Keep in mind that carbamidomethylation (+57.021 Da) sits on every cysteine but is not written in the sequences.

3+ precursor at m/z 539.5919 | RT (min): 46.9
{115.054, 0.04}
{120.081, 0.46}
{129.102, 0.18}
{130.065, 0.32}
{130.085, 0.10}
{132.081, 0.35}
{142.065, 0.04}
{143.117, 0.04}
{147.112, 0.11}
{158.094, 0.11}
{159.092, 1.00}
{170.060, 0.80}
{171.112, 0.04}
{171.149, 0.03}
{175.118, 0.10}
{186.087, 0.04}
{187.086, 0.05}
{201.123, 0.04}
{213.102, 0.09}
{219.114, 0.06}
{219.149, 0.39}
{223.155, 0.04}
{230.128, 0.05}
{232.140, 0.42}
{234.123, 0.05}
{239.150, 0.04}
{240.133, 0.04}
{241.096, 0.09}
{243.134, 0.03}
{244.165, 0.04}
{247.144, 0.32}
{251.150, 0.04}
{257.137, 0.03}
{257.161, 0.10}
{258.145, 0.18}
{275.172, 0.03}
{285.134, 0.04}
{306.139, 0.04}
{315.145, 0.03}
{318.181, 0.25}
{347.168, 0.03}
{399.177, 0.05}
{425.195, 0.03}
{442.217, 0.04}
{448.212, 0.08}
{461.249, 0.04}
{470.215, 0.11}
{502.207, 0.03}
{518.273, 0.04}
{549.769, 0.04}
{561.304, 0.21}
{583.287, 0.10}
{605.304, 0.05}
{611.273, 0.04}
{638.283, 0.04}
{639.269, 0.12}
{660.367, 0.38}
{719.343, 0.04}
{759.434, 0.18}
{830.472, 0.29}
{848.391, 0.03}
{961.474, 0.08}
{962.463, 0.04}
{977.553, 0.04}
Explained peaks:
- 120.081: imm(F)
- 129.102: y1-H2O
- 130.085: y1-NH3
- 147.112: y1
- 159.092: imm(W)
- 230.128: a2
- 257.161: y2-H2O
- 258.145: y2-NH3
- 275.172: y2
- 399.177: NFH internal
- 461.249: y3
- 470.215: ANFH internal
- 502.207: b4-NH3
- 518.273: y4
- 549.769: y9 2+
- 605.304: y5
- 638.283: b5-H2O
- 639.269: b5-NH3
- 719.343: y6
- 848.391: y7
- 961.474: y8
Possible peptides:
  WANFHLENSGWQK - 0.99
Elemental formula: C75H101N21O20
Monoisotopic mass: 1615.7532 Da
Precursor mass error: +0.4 ppm
Intensity explained: 35%
Backbone bonds with an ion: 9 of 12
Taxon: Homo sapiens
Observed mass: 1615.754 Da
Further peaks fit a co-eluting peptide: VFAVVITDGR (2+), giving y1 175.118, y2 232.140, b2 247.144, b3 318.181, y3 347.168, y4 448.212, y6 660.367, y7 759.434, y8 830.472

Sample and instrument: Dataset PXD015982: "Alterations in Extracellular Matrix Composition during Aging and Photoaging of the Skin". This sample is of Homo sapiens origin. Digested with trypsin. Acquired on LTQ Orbitrap Velos.